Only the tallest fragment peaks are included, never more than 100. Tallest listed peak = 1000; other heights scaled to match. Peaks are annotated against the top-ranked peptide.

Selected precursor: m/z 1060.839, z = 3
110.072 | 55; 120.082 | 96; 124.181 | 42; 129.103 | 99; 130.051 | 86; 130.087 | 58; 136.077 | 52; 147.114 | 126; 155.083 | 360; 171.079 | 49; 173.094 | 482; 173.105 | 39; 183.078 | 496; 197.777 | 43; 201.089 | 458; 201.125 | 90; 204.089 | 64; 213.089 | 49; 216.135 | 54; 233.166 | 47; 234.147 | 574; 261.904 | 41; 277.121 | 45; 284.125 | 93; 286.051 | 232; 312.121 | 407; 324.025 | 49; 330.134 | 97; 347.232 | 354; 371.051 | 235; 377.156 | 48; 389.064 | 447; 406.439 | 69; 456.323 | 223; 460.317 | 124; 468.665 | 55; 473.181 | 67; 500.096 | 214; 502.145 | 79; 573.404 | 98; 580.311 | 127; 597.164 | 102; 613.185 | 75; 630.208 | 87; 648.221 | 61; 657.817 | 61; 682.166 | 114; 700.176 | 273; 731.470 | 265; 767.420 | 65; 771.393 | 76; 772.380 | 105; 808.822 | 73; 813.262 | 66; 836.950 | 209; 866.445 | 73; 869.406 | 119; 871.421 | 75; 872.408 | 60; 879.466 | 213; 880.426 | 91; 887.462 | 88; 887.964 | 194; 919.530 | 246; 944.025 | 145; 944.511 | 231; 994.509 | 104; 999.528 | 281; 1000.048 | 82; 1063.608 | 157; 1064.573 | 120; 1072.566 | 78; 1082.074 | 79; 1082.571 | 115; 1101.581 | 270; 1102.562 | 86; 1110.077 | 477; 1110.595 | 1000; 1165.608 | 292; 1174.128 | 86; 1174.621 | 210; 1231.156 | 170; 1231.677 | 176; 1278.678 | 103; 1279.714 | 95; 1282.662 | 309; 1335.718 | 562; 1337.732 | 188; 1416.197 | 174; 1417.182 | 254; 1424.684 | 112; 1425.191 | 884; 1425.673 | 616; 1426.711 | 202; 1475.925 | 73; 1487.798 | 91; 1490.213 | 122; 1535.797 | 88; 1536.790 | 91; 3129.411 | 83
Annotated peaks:
234.147  y2
1335.718  y15
1110.077  y23++
347.232  y3
1165.608  y24-NH3++
999.528  y21-NH3++
1101.581  y23-NH3++
731.470  y7
919.530  y9
1174.621  y24++ M+1
836.950  y18++
1063.608  y11
944.025  y20++
147.114  y1
460.317  y4
1278.678  y14
129.103  y1-H2O
573.404  y5
120.082  immonium F
1536.790  y17 M+1
887.462  y19++
1535.797  y17
1174.128  y24++
1072.566  y22-H2O++
130.087  y1-NH3
110.072  immonium H
216.135  y2-H2O
Likeliest peptide: (+42.01)-ENC(+57.02)DC(+57.02)LQGFQLTHSLGGGTGSGMGTLLISK (confidence 90%)
PTMs: acetylation on the N-terminus, carbamidomethylation on C3 and carbamidomethylation on C5
Molecular formula: C132H214N38O47S3
Theoretical neutral mass: 3179.4686 Da
Bonds covered: 16 of 29
From protein: Tubulin beta-3 chain (TUBB3, Q13509)
Location: 125-154
Measured neutral mass: 3179.495 Da

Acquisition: Sampled organism(s): Homo sapiens. Tandem mass spectra were obtained by HCD.